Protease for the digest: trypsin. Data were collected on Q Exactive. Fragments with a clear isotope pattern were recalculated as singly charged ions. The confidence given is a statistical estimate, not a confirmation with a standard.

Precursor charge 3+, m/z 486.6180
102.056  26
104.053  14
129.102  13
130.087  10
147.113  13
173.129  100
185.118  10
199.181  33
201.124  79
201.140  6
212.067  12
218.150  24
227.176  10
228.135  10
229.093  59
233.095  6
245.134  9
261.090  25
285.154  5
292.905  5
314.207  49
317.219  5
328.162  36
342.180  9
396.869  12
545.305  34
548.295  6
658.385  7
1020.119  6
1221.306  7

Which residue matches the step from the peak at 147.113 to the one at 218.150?
gap=71.037; residue=alanine (A); residue mass=71.037

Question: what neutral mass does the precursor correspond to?
Multiplying (m/z − 1.00728) by 3 gives a neutral mass of 1456.832 Da.

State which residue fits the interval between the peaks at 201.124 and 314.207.
The interval measures 113.083 and matches leucine or isoleucine (L/I), residue mass 113.084.

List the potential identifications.
TVLIMELINNVAK 0.99

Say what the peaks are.
102.056 is imm. E, 104.053 is imm. M, 129.102 is y1-H2O, 130.087 is y1-NH3, 147.113 is y1, 173.129 is a2, 199.181 is int. LI-CO, 201.124 is b2, 218.150 is y2, 227.176 is int. LI, 228.135 is int. IN, 229.093 is int. NN, 233.095 is int. ME-CO, 245.134 is int. IM, 261.090 is int. ME, 285.154 is int. NVA, 314.207 is b3, 317.219 is y3, 328.162 is int. NNV, 342.180 is int. INN, 545.305 is y5, 658.385 is y6

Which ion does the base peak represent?
Identity of m/z 173.129: a2 - the first 2 residues (TV), charge 1+, minus CO.

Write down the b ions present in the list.
b2 and b3.

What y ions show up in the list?
y1, y2, y3, y5 and y6.

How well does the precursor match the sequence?
The m/z calculates to 486.6181, so the error is -0.1 ppm.